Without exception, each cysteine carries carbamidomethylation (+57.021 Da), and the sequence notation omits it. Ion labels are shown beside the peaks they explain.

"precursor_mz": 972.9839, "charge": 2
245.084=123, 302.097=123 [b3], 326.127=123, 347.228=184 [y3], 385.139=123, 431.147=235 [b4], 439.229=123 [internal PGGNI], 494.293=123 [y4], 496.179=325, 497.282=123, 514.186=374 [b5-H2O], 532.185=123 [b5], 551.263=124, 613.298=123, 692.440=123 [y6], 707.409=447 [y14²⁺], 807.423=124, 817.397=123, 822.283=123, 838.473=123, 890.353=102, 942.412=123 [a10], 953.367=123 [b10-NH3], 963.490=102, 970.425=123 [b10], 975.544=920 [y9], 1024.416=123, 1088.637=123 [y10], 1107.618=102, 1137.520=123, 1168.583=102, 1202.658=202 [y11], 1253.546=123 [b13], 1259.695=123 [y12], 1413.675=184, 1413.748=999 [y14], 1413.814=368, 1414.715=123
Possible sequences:
  EGDETPGGNIPADVVFTVK | secure, 99%
PTMs: none
Precursor error: +2.9 ppm
Bond coverage: 10 of 18
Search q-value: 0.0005
Protein: DnaJ domain protein (X801_07002, A0A1S8WRX6)
Precursor neutral mass: 1943.953 Da

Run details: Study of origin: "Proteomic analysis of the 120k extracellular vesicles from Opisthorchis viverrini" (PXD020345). Sampled organism(s): Opisthorchis viverrini. The study characterises the proteome of purified 120k extracellular vesicles secreted by adult Opisthorchis viverrini liver flukes. The vesicles were split by sequential extraction into surface peptides released by trypsin shaving, intravesicular cargo proteins and membrane proteins. Cargo and membrane proteins were each run on a gel and cut into five slices. Sample details: material: 120k extracellular vesicles from adult worm excretory/secretory products; medium: RPMI 1640 with 1% glucose; extract: intravesicular cargo proteins (sonication release); fraction: gel slice 3. Digested with trypsin. The data come from TripleTOF 6600.